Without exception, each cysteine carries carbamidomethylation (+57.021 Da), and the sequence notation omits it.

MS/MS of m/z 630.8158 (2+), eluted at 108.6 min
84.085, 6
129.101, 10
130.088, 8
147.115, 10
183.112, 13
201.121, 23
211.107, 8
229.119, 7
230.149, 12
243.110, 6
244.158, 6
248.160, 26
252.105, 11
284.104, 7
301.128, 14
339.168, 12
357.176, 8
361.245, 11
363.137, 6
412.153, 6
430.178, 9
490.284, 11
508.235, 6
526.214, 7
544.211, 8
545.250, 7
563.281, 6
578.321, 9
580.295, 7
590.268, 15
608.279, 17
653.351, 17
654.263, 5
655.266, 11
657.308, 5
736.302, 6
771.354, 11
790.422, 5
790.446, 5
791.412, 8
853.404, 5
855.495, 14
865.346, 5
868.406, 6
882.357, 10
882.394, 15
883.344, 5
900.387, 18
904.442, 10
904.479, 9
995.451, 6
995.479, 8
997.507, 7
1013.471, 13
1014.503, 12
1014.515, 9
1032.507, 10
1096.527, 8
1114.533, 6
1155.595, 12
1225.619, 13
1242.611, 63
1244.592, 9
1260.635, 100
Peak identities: y(1) +K 147.115 | y(2) +T 248.160 | y(3) +I 361.245 | y(4) +E 490.284 | y(5) +Y 653.351 | y(6) +H 790.422 | y(7) +N 904.442 | y(8) +Q 1032.507 | b(2) +EV 229.119 | b(3) +Q 357.176 | b(5) +NH 608.279 | b(6) +Y 771.354 | b(7) +E 900.387 | b(8) +I 1013.471 | b(9) +T 1114.533 | y(1)-H2O 129.101 | y(1)-NH3 130.088 | y(2)-H2O 230.149 | y(8)-H2O 1014.503 | b(2)-H2O 211.107 | b(3)-H2O 339.168 | b(5)-H2O 590.268 | b(7)-H2O 882.357 | b(7)-NH3 883.344 | b(8)-H2O 995.451 | b(9)-H2O 1096.527 | a(2) 201.121
Hits:
#1 EVQNHYEITK, probability 99%
Modifications: none
Calculated mass: 1259.6146 Da
Mass error: +1.9 ppm
Matched intensity: 41%
Cleavages seen: 8 of 9
Protein match: Bifunctional DNA-directed RNA polymerase subunit beta-beta' (rpoBC, O25806)
Position in protein: 1034-1043
Observed mass: 1259.617 Da
Order taken from the database: E1-V2

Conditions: Recorded for this sample: organism: Helicobacter pylori. Protease used: trypsin.